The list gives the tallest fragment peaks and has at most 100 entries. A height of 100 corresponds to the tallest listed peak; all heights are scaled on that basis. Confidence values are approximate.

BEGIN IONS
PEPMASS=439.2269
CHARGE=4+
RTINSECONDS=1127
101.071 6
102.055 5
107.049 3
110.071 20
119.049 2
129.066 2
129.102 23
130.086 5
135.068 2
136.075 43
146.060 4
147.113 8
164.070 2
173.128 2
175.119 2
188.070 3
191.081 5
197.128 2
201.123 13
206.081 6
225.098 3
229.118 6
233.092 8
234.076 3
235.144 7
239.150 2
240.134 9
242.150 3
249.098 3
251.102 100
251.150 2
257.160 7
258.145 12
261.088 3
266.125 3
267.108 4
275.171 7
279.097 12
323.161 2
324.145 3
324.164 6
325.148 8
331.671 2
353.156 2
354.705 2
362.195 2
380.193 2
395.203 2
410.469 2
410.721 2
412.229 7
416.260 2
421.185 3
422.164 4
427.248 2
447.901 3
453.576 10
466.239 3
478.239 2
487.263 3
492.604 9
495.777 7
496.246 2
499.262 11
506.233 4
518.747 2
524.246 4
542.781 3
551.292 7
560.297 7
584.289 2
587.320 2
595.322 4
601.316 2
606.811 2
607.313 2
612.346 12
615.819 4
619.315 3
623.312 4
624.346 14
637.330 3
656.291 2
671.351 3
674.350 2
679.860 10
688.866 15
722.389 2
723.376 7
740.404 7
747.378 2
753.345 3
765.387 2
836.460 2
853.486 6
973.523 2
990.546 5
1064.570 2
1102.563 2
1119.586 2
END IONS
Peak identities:
y1	147.113
y2	275.171
y3	412.229
y4	499.262
y5	612.346
y6	740.404
y7	853.486
y7 2+	427.248
y8	990.546
y8 2+	495.777
y9	1119.586
y9 2+	560.297
y10 2+	624.346
y11 2+	688.866
y12 3+	492.604
y13 4+	410.469
b2	279.097
y1-H2O	129.102
y1-NH3	130.086
y2-H2O	257.160
y2-NH3	258.145
y3-NH3	395.203
y5-NH3	595.322
y6-H2O	722.389
y6-NH3	723.376
y6-NH3 2+	362.195
y7-NH3	836.460
y8-NH3	973.523
y8-NH3 2+	487.263
y9-NH3	1102.563
y9-H2O 2+	551.292
y11-H2O 2+	679.860
b2-H2O	261.088
b10-H2O 2+	619.315
a2	251.102
LS-CO internal	173.128
LS internal	201.123
SH internal	225.098
VE internal	229.118
LQ internal	242.150
EH-H2O internal	249.098
HL internal	251.150
HQ internal	266.125
EH internal	267.108
SHQ internal	353.156
EHL internal	380.193
QLSH internal	466.239
EKEH internal	524.246
Imm-Q	101.071
Imm-E	102.055
Imm-H	110.071
Imm-Y	136.075
y13 4+ isotope	410.721
Ranked matches: {"DYVEKEHLQLSHQK": 0.99}
Formula: C77H120N22O25
Monoisotopic mass: 1752.8795 Da
Error: -0.6 ppm
Intensity explained: 75%
Cleavages seen: 13 of 13
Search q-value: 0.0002
Organism: Homo sapiens
Observed mass: 1752.878 Da
Residues whose order the peaks leave open: none

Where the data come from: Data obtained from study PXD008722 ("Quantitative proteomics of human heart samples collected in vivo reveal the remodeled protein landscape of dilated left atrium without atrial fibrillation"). Derived from Homo sapiens. Sample conditions: material: right atrium biopsy; clinical group: mitral valve regurgitation; fraction: 11. The enzyme used for digestion was trypsin. MS instrument: Q Exactive | fragmentation: HCD.